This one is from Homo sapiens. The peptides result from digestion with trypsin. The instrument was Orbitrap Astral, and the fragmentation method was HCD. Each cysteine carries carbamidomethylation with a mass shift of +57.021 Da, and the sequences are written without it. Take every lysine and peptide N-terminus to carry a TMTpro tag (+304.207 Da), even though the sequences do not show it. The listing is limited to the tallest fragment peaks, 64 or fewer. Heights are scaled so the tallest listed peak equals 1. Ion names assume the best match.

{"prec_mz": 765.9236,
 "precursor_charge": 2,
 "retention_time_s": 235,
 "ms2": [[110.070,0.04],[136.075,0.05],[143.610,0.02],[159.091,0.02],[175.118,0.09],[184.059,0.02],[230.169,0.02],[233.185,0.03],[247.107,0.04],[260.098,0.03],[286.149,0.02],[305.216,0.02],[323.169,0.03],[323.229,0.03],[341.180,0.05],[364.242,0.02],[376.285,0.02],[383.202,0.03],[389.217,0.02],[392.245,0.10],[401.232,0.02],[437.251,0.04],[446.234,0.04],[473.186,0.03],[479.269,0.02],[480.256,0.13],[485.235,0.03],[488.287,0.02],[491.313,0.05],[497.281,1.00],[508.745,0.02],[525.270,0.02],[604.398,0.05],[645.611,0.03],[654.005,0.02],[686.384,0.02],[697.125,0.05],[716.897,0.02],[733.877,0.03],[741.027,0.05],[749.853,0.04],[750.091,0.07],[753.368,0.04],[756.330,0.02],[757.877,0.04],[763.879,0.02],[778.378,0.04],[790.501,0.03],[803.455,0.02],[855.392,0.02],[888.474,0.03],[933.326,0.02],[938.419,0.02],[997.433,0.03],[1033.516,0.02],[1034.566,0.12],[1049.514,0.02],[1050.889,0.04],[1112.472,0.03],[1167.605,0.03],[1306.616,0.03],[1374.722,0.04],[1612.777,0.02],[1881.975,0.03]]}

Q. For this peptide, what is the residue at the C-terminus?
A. R, that is, arginine.

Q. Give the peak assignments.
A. y1+ +R = 175.118, y4+ +PPQ = 497.281, b1+ +S = 392.245, b2+ +V = 491.313, b3+ +I = 604.398, b5+ +SV = 790.501, b7+ +ED = 1034.566, y2-NH3+ = 286.149, y3-NH3+ = 383.202, y4-H2O+ = 479.269, y4-NH3+ = 480.256, PPQ internal = 323.169, tag ion = 305.216

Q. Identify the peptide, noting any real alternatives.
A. SVISVEDPPQR
Estimated confidence: firm

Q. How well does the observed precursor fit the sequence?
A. The calculated value is m/z 765.9260, and the resulting error is -3.1 ppm.

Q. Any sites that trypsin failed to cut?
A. None.

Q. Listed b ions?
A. b1, b2, b3, b5 and b7.

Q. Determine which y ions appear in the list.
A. y1 and y4.